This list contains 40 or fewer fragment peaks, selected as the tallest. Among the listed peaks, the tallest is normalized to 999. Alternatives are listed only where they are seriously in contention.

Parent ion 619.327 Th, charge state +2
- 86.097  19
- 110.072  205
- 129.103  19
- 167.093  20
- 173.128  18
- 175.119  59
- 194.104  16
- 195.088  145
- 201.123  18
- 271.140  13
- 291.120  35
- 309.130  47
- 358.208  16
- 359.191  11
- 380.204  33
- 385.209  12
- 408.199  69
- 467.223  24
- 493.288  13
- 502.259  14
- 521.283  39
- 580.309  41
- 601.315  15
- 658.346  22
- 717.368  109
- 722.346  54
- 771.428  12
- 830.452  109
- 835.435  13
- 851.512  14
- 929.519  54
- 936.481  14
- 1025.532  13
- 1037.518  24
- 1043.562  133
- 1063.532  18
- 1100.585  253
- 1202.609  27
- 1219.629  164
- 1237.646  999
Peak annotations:
y1 +R 175.119
y3 +YE 467.223
y4 +L 580.309
y5 +H 717.368
y5^2 359.191
y6 +L 830.452
y7 +V 929.519
y8 +N 1043.562
y9 +G 1100.585
b2 +HG 195.088
b3 +N 309.130
b4 +V 408.199
b5 +L 521.283
b6 +H 658.346
b7 +L 771.428
b9 +YE 1063.532
b3-H2O 291.120
a2 167.093
a4 380.204
a5 493.288
p 1237.646
internal GNV 271.140
Imm-L/I 86.097
Imm-H 110.072
ID: HGNVLHLYER
Reliability: firm
Modified residues: none | Chemical formula: C55H84N18O15 | Calculated monoisotopic mass: 1236.6364 Da | Backbone bonds with an ion: 8 of 9 | Neutral mass: 1236.639 Da | Residues whose order the peaks leave open: Y8-E9

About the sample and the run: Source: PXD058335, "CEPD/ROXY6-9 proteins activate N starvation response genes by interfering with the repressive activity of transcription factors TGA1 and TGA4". Organism: Arabidopsis thaliana. Experimental condition: strain: Col-0; material: root; treatment: biotin 150 µM, 1 h; extract: streptavidin pull-down of biotinylated proteins. Protein cleavage by trypsin. Instrument: Q Exactive HF. Peaks come from MaxQuant's processed lists, in which most multiply charged fragments are given as 1+.